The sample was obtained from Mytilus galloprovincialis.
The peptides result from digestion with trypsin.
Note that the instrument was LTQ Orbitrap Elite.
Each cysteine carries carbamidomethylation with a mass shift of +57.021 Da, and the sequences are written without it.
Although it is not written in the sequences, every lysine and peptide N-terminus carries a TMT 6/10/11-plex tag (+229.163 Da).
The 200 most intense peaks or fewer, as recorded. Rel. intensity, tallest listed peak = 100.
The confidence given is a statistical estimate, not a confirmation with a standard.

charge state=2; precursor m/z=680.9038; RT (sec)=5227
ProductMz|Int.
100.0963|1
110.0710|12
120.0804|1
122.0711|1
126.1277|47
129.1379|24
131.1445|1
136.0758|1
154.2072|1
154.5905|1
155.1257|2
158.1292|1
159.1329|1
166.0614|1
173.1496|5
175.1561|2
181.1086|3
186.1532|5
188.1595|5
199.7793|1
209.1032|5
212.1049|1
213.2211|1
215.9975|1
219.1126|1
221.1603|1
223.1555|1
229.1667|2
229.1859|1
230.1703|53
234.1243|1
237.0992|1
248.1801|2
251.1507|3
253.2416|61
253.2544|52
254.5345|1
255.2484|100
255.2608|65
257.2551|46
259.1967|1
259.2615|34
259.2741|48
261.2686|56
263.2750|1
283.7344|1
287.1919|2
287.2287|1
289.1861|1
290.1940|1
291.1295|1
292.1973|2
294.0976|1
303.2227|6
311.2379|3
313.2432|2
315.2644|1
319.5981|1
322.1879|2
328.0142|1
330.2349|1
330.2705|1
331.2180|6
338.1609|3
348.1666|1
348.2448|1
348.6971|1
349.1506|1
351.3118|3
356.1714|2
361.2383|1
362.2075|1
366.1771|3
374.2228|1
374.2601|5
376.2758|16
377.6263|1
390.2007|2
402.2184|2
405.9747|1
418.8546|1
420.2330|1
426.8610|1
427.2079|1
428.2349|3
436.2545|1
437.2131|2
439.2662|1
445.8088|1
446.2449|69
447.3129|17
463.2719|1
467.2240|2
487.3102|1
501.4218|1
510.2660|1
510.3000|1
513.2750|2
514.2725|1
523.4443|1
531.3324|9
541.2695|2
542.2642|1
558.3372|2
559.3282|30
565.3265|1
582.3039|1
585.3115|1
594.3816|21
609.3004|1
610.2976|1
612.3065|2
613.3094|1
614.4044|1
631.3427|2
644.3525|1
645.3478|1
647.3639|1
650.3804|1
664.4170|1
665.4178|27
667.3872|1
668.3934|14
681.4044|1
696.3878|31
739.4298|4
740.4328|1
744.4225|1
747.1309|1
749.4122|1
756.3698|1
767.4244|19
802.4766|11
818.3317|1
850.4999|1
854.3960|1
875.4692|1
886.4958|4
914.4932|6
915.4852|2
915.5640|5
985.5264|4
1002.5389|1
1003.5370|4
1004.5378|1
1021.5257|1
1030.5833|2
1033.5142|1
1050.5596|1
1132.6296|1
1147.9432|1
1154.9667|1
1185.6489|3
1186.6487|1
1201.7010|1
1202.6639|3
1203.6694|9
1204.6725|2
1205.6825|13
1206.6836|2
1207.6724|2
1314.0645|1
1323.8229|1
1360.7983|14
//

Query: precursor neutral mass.
The calculation (m/z − 1.00728) × 2 returns 1359.793 Da.

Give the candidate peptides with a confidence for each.
TDLHAFAK (0.99)

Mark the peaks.
110.0710 [H immonium]; 120.0804 [F immonium]; 126.1277 [tag reporter]; 129.1379 [tag reporter]; 131.1445 [tag reporter]; 230.1703 [whole tag]; 303.2227 [a1]; 322.1879 [int LHA]; 331.2180 [b1]; 348.6971 [b4++]; 356.1714 [int HAF]; 366.1771 [int DLH]; 376.2758 [y1]; 427.2079 [int HAFA]; 428.2349 [b2-H2O]; 437.2131 [int DLHA]; 446.2449 [b2]; 447.3129 [y2]; 531.3324 [a3]; 559.3282 [b3]; 594.3816 [y3]; 665.4178 [y4]; 668.3934 [a4]; 696.3878 [b4]; 739.4298 [a5]; 740.4328 [a5 13C]; 749.4122 [b5-H2O]; 767.4244 [b5]; 802.4766 [y5]; 886.4958 [a6]; 914.4932 [b6]; 915.5640 [y6]; 985.5264 [b7]; 1030.5833 [y7]; 1360.7983 [precursor]

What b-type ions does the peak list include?
b1, b2, b3, b4, b5, b6 and b7.

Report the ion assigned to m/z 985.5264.
Ion: b7. m/z: 985.5264. Corresponds to the first 7 residues (TDLHAFA), charge 1+.